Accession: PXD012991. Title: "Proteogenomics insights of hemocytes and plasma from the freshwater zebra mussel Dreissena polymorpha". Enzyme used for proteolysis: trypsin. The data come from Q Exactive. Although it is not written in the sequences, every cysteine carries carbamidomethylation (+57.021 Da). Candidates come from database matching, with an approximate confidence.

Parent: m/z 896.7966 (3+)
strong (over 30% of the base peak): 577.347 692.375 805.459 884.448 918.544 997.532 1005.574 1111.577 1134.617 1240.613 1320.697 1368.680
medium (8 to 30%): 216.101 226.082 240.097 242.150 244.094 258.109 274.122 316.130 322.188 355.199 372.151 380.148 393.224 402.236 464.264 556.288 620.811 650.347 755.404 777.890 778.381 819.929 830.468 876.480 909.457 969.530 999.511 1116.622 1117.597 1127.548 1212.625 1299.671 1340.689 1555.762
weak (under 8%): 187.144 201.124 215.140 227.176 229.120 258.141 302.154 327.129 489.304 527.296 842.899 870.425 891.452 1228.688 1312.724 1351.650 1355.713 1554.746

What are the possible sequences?
1. IQERIDEINEQWESLIDLAAFR (confidence 0.99)

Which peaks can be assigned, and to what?
201.124  internal SL
216.101  internal NE-CO
226.082  internal NE-H2O
227.176  internal LI
229.120  internal ID
240.097  internal QE-H2O
242.150  b2
244.094  internal NE
258.109  internal QE
316.130  internal WE
322.188  y2
372.151  internal NEQ
393.224  y3
464.264  y4
527.296  b4
556.288  b9++
577.347  y5
620.811  b10++
692.375  y6
755.404  b6
777.890  b12++
805.459  y7
884.448  b7
918.544  y8
997.532  b8
1005.574  y9
1111.577  b9
1117.597  y10-NH3
1134.617  y10
1212.625  a10
1240.613  b10
1320.697  y11
1340.689  a11
1351.650  b11-NH3
1368.680  b11
1554.746  b12

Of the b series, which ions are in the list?
b2, b4, b6, b7, b8, b9, b10, b11 and b12.

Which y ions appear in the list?
y2, y3, y4, y5, y6, y7, y8, y9, y10 and y11.

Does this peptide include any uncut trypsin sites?
missed=1; after R4.

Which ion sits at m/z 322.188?
m/z 322.188, ion y2, the last 2 residues (FR), charge 1+.